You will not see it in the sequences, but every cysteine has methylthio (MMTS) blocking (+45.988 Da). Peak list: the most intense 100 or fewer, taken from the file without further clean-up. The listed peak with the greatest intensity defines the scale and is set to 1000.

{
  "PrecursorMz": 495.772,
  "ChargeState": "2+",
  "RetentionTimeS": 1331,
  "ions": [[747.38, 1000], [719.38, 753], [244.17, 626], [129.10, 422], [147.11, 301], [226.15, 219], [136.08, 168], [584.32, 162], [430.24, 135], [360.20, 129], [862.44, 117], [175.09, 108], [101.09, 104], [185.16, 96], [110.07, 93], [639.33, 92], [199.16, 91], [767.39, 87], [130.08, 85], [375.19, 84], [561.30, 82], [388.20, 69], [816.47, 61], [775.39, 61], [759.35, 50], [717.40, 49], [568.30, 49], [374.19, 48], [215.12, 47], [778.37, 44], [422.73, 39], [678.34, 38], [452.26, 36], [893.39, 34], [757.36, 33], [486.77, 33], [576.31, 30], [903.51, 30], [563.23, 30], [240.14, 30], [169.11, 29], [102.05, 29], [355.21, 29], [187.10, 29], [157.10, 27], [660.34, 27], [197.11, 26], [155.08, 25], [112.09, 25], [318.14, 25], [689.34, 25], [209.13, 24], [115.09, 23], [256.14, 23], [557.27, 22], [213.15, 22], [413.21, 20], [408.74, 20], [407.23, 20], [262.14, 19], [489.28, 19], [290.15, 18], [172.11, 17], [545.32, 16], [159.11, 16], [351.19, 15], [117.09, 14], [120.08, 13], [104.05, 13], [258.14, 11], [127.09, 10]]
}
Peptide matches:
  SSVRPGYPK [99%]
PTMs: none | Theoretical neutral mass: 989.5294 Da | Explained intensity: 53% | Bond coverage: 6 of 8 | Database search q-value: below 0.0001 | Source protein: Vitronectin (VTN, O12945) | Protein's organism: Gallus gallus | Order not shown by the fragments: P5-G6, P8-K9
Peak assignments: y2 (244.17), y3 (407.23), y5 (561.30), y6 (717.40), y7 (816.47), y7^2+ (408.74), y8 (903.51), y8^2+ (452.26), b4 (430.24), b6 (584.32), b7 (747.38), b7^2+ (374.19), y1-17 (130.08), b4-17 (413.21), a7 (719.38), p-18^2+ (486.77), int. PG-28 (127.09), int. PG (155.08), immonium R-17 (112.09), immonium Y (136.08)
Likely also present: VDDSSGSIGR, 2+, precursor 496.74. Ions: y5 (489.28), y6 (576.31), y8 (778.37), y9 (893.39)

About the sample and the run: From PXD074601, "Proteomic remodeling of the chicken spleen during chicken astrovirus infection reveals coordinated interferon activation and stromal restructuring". The analysed material came from Gallus gallus. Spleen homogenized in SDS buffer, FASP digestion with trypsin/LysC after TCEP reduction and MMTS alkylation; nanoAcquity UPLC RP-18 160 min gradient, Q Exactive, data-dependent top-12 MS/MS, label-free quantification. Recorded for this sample: strain: specific-pathogen-free White Leghorn; material: spleen; time: 4 days post-infection. Protease: trypsin. Run on Q Exactive.